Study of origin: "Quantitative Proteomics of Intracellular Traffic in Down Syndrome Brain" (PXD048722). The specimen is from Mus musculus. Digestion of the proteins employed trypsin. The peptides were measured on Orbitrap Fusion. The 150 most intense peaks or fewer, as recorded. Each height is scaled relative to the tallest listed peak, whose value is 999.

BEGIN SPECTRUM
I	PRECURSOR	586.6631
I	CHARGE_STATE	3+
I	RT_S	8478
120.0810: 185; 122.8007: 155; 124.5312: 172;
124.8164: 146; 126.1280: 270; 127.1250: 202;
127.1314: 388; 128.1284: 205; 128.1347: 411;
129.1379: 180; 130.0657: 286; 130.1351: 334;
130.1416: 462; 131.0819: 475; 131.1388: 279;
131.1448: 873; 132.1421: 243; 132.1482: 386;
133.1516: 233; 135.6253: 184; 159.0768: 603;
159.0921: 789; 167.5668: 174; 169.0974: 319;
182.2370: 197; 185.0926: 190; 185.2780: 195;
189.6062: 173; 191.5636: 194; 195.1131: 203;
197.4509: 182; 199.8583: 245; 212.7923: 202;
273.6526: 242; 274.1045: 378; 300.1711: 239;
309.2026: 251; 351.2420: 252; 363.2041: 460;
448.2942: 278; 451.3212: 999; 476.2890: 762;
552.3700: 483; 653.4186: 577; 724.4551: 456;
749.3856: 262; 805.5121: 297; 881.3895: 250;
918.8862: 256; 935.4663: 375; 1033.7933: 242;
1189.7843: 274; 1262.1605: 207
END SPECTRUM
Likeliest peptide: SADPPPAIWVATTK[+304.2071] (prob. 0.99)
Modified residues: a TMTpro tag on K14
Calculated mass: 1756.9684 Da
Precursor mass error: -0.5 ppm
Cleavages seen: 8 of 13
Order taken from the database: S1-A2, P4-I8
Assignments:
mz,ion
451.32,y1
131.14,tag reporter
159.09,W immonium
476.29,int. PPPAI
159.08,b2
653.42,y3
552.37,y2
130.14,tag reporter
363.20,int. PPPA
724.46,y4
128.13,tag reporter
127.13,tag reporter
132.15,tag reporter
274.10,b3
935.47,b9
130.14,tag reporter
169.10,int. PA
805.51,y5-H2O
131.14,tag reporter
126.13,tag reporter
749.39,b8
132.14,tag reporter
300.17,int. IW
133.15,tag reporter
128.13,tag reporter
195.11,int. PP
127.13,tag reporter
129.14,tag reporter